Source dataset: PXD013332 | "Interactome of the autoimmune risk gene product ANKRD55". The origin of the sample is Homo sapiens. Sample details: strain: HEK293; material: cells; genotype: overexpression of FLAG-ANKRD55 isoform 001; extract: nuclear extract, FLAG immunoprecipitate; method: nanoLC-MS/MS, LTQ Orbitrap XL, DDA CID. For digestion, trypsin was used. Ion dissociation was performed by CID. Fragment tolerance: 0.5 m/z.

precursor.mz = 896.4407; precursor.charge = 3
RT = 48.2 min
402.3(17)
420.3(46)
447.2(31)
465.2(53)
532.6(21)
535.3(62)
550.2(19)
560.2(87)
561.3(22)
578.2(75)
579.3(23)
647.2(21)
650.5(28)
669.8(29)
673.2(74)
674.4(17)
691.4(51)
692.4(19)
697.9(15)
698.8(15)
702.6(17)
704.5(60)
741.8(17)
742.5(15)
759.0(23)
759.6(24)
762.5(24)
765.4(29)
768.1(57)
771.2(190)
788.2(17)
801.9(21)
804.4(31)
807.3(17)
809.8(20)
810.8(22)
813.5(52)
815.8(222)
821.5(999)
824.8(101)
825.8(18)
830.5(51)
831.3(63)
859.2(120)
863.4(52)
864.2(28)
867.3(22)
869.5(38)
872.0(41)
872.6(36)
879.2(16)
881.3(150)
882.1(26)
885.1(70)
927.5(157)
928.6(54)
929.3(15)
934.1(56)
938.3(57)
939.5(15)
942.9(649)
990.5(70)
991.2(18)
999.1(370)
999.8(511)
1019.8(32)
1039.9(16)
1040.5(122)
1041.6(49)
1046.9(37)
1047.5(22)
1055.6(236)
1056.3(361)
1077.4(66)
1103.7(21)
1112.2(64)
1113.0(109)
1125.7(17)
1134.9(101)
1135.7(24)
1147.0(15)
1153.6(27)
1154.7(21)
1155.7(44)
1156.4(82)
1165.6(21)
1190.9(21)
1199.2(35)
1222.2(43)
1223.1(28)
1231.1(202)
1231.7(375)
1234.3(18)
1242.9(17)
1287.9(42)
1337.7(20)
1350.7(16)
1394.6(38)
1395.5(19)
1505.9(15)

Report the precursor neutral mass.
From (m/z − 1.00728) × 3 we get 2686.300 Da.

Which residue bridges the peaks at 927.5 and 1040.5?
The spacing of 113.0 matches leucine or isoleucine (L/I), whose residue mass is 113.1.

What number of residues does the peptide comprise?
The peptide has 24 residues.

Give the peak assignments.
420.3 y4; 447.2 b4-18; 465.2 b4; 535.3 y5; 560.2 b5-18; 561.3 b5-18+i; 578.2 b5; 579.3 b5+i; 691.4 b6; 692.4 b6+i; 768.1 b14^2; 804.4 b7; 813.5 y7; 824.8 b15^2; 830.5 y15^2; 859.2 y23^3; 881.3 b16^2; 927.5 y8; 928.6 y8+i; 942.9 y17^2; 999.1 y18^2; 1040.5 y9; 1041.6 y9+i; 1055.6 y19^2; 1112.2 y20^2; 1134.9 b20^2; 1153.6 y10; 1154.7 y10+i; 1155.7 y21^2; 1165.6 b10; 1199.2 b21^2; 1231.1 y22^2; 1337.7 y12; 1350.7 b12; 1394.6 y13; 1395.5 y13+i

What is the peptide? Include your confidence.
ILC[Trioxidation]SIILSHHQGPSIINYDDESGK (prob. 90%)

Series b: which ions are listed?
b4, b5, b6, b7, b10, b12, b14, b15, b16, b20 and b21.

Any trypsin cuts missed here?
The peptide contains none.

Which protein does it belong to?
Ankyrin repeat domain-containing protein 55 (ANKRD55, Q3KP44), residues 209 to 232.